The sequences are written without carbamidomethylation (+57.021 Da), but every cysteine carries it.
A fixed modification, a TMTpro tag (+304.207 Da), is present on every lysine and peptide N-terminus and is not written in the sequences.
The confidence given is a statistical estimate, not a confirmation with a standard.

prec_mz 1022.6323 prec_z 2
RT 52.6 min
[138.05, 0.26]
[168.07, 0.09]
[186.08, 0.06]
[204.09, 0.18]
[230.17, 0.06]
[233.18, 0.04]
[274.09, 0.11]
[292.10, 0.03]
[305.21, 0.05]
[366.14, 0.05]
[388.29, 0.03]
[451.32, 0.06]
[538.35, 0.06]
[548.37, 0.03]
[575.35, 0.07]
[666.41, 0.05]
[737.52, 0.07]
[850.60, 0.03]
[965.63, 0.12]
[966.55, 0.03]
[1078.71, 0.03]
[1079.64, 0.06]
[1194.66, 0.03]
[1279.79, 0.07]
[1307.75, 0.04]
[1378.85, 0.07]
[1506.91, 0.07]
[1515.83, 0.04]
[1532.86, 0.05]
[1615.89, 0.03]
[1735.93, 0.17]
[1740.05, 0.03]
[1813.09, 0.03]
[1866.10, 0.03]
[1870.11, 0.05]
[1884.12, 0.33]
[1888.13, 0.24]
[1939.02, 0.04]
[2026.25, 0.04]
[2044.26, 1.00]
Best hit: KLDLSNVQSK
Probability: 99%
Also possible: none found
Precursor mass error: -0.5 ppm | Cleavages seen: 8 of 9 | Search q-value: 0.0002 | Protein match: Microtubule-associated protein tau (Mapt, P19332) | Protein positions: 592-601 | Taxon: Rattus norvegicus | Measured neutral mass: 2043.250 Da
Marked peaks: 451.32 -> y1+, 538.35 -> y2+, 666.41 -> y3+, 966.55 -> y6+, 1079.64 -> y7+, 1194.66 -> y8+, 1307.75 -> y9+, 737.52 -> b1+, 850.60 -> b2+, 965.63 -> b3+, 1078.71 -> b4+, 1279.79 -> b6+, 1378.85 -> b7+, 1506.91 -> b8+, 2044.26 -> prec+, 305.21 -> cleaved tag

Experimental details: The sample analysed here came from Rattus norvegicus. Experimental condition: material: hippocampus; time: aged (70 weeks old at start); tmt mix: ethanol gavage and water gavage rats; fraction: 16. Digestion: trypsin. Mass spectrometer used: Q Exactive HF.